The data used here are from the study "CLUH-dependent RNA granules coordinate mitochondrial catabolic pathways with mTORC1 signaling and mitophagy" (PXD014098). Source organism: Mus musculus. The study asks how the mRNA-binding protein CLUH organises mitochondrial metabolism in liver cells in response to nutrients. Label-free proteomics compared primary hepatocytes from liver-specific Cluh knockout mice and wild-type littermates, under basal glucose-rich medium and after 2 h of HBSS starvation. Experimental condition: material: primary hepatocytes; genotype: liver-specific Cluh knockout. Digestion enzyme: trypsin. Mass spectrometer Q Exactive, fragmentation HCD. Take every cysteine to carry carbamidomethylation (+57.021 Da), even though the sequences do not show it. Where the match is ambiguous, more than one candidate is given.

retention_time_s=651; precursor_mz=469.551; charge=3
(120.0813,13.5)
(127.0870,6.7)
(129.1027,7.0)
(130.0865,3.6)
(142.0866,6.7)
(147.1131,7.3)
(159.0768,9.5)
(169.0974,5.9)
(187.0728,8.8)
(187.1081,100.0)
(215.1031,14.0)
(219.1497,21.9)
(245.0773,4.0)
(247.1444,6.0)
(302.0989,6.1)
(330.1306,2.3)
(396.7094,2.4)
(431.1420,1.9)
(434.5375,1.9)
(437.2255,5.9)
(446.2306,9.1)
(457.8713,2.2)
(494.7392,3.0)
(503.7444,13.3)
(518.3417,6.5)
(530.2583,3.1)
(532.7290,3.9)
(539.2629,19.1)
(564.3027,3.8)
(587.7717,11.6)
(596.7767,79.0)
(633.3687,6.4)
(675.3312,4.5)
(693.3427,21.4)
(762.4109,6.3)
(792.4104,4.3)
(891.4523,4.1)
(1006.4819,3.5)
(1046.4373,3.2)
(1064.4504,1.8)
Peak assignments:
147.1131,y1 +K
518.3417,y4 +SRK
633.3687,y5 +D
762.4109,y6 +E
891.4523,y7 +E
446.2306,y7^2+
1006.4819,y8 +D
503.7444,y8^2+
539.2629,y9^2+ +A
596.7767,y10^2+ +D
215.1031,b2 +DV
330.1306,b3 +D
129.1027,y1-H2O
130.0865,y1-NH3
437.2255,y7-H2O^2+
494.7392,y8-H2O^2+
530.2583,y9-H2O^2+
587.7717,y10-H2O^2+
187.1081,a2
159.0768,internal DA-CO
187.0728,internal DA
245.0773,internal DE
302.0989,internal DAD
431.1420,internal DADE
Match: DVDADEEDSRKK
Certainty: 99%
Modified residues: none | Monoisotopic mass: 1405.6321 Da | Share of listed intensity explained: 75% | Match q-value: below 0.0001 | Protein: Eukaryotic translation initiation factor 2 subunit 2 (Eif2s2, Q99L45) | Position in protein: 53-64 | Protein's organism: Mus musculus | Order not shown by the fragments: D1-V2, S9-K11